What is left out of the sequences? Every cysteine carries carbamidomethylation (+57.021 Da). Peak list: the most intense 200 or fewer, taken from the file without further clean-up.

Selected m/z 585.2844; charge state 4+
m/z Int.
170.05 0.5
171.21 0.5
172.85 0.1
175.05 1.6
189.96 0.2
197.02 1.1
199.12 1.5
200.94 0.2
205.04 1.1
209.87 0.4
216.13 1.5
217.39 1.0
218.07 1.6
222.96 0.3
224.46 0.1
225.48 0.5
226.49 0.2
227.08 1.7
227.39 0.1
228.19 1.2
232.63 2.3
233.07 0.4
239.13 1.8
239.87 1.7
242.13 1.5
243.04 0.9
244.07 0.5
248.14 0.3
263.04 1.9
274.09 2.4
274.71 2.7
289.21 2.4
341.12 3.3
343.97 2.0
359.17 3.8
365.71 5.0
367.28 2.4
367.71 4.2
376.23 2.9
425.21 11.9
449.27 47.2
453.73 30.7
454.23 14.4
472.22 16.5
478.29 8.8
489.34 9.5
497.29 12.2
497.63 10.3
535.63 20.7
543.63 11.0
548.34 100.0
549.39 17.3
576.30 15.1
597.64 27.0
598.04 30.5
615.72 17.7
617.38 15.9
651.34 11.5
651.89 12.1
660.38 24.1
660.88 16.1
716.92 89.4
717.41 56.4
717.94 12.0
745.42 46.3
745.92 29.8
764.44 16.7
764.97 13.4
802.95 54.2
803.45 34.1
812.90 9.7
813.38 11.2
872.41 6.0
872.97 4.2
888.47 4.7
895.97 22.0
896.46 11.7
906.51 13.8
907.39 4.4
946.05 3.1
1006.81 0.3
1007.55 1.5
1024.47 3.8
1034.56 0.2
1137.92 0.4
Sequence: RHGLDNYRGYSLGN(+0.98)WVCAAK
Posterior probability: 90%
Modifications: deamidation on N14; Molecular formula: C102H152N32O30S; Theoretical neutral mass: 2337.1073 Da; Intensity explained: 57%; Backbone bonds with an ion: 8 of 19; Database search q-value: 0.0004; Organism: Gallus gallus; Precursor neutral mass: 2337.108 Da
Matched peaks:
289.21,y3 +AAK
449.27,y4 +C
548.34,y5 +V
274.71,y5++
367.71,y6++ +W
425.21,y7++ +N(+0.98)
906.51,y8 +G
453.73,y8++
232.63,b4++
660.38,b11++
716.92,b12++ +L
478.29,b12+++
745.42,b13++ +G
497.29,b13+++
802.95,b14++ +N(+0.98)
895.97,b15++ +W
598.04,b15+++
888.47,y8-H2O
651.34,b11-H2O++
535.63,b9++ or b14+++
549.39,y5 isotope
907.39,y8 isotope

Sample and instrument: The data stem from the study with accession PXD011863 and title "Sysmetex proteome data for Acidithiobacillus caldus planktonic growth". Sample origin: Acidithiobacillus caldus. Recorded for this sample: material: planktonic cells. The protease used was trypsin. MS/MS acquired on LTQ Orbitrap Elite. Expect fragment mass errors of up to 0.5 m/z.